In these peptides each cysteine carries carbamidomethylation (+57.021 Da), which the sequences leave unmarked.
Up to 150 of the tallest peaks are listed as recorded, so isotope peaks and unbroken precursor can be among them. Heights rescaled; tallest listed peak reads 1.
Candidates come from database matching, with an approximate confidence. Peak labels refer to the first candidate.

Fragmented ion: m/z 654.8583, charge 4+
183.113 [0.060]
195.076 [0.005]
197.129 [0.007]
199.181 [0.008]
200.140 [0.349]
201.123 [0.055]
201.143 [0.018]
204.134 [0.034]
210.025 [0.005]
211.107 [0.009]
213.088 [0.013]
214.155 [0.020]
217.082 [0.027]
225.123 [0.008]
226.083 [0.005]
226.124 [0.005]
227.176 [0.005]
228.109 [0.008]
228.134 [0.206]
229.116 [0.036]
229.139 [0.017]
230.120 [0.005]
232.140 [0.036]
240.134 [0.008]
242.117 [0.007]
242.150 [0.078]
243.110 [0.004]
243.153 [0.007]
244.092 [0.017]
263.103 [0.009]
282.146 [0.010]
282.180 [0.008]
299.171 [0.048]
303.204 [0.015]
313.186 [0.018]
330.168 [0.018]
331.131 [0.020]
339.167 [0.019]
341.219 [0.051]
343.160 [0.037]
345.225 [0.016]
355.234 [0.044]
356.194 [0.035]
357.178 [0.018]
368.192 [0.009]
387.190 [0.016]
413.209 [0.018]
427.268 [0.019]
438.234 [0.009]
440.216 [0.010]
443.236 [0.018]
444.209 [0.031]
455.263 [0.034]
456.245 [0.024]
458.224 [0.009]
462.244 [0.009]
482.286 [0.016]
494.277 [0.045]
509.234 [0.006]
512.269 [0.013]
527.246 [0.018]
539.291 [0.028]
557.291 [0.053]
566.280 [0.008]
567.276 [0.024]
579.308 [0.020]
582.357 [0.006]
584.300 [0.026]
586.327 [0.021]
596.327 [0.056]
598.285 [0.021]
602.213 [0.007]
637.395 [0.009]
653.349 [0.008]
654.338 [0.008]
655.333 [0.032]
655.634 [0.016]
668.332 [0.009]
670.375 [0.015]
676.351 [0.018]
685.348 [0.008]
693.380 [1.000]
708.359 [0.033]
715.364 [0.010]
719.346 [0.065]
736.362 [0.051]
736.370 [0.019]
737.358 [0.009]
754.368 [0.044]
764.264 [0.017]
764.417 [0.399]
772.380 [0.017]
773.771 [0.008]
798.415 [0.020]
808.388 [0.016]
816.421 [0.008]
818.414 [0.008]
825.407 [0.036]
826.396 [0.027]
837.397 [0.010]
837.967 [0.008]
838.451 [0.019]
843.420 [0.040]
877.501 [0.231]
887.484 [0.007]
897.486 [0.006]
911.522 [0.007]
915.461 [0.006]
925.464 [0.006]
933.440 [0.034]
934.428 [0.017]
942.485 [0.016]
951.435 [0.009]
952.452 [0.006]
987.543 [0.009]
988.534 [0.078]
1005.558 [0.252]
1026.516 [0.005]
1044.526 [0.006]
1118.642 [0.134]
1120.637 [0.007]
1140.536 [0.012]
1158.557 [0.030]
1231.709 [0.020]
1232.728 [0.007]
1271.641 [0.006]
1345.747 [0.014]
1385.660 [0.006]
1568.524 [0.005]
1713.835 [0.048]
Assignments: internal-VT-H2O 183.113 | internal-LL-CO 199.181 | a2 200.140 | internal-VT 201.123 | a2 isotope 201.143 | b2-NH3 211.107 | internal-LQ-CO 214.155 | internal-TD 217.082 | internal-LL 227.176 | b2 228.134 | internal-VE 229.116 | b2 isotope 229.139 | internal-VE isotope 230.120 | y2 232.140 | internal-LQ 242.150 | internal-LQ isotope 243.153 | b3-NH3 282.146 | internal-LAP 282.180 | b3 299.171 | internal-QLA 313.186 | internal-VET 330.168 | b4-NH3 339.167 | internal-LNL 341.219 | internal-DLN 343.160 | y3 345.225 | internal-LLQ 355.234 | b4 356.194 | internal-AGVE 357.178 | internal-GVET 387.190 | a5 427.268 | b5-NH3 438.234 | internal-TDLN 444.209 | b5 455.263 | internal-DLNL 456.245 | internal-PGGHL 462.244 | y4 482.286 | b6-NH3 567.276 | b6 584.300 | y6 596.327 | b7-NH3 668.332 | y7-NH3 676.351 | b7 685.348 | y7 693.380 | b8-H2O 754.368 | y8 764.417 | b8 772.380 | b9-H2O 825.407 | b9-NH3 826.396 | y16²⁺ 837.967 | b9 843.420 | y9 877.501 | b10-NH3 925.464 | b10 942.485 | y10-NH3 988.534 | y10 1005.558 | b11-NH3 1026.516 | y11 1118.642 | b12 1158.557 | b13 1271.641
Putative peptide: NIAGVETSAVTDLNLLQLAPGGHLGR [99%]
Mods: none
Molecular formula: C113H190N34O37
Precursor mass error: +0.4 ppm
Intensity explained: 78%
Bonds covered: 20 of 25
Neutral mass: 2615.404 Da
Order not fixed by the main ion series: N1-I2, T11-D12, N14-L15, G25-R26

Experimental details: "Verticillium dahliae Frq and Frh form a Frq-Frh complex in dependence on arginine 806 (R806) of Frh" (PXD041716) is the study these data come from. The material is from Verticillium dahliae JR2. Experimental condition: strain: JR2; material: mycelium; medium: simulated xylem medium; time: 2 days; extract: GFP pull-down eluate. Digest: trypsin. Instrument used: Q Exactive HF. Processing: isotope clusters collapsed and converted to charge 1; other peaks left as measured.